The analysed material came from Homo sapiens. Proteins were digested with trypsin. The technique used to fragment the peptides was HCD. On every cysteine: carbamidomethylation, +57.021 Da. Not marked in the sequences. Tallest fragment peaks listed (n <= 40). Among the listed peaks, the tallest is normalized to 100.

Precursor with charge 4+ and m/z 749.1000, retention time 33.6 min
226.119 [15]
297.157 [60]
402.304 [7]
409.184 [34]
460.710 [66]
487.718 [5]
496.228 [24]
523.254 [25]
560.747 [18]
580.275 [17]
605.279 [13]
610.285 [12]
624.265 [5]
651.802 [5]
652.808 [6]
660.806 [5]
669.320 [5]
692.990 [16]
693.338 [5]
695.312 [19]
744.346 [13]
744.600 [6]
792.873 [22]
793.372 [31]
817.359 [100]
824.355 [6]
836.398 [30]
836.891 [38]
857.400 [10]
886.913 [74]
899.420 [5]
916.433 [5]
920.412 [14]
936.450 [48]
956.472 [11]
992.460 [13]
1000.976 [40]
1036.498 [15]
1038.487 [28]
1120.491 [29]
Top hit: [Acetyl]-GGAAPEGPNEAEVTSGKPEQEVPDAEEEK
ID confidence: 90%
Modified residues: acetylation on the N-terminus; Elemental formula: C124H193N33O53; Intensity explained: 55%; Cleavages seen: 9 of 28; Neutral mass: 2992.371 Da
Fragment assignments: 297.157 int. GAAP | 409.184 y7(2+) | 605.279 y5 | 624.265 int. PEGPNE | 744.600 prec-18(4+) | 792.873 y14(2+) | 793.372 y14(2+) 13C | 817.359 y7 | 836.398 y15(2+) | 886.913 y16(2+) | 916.433 y8 | 936.450 y17(2+) | 992.460 y18-17(2+) | 1000.976 y18(2+) | 1036.498 y19(2+)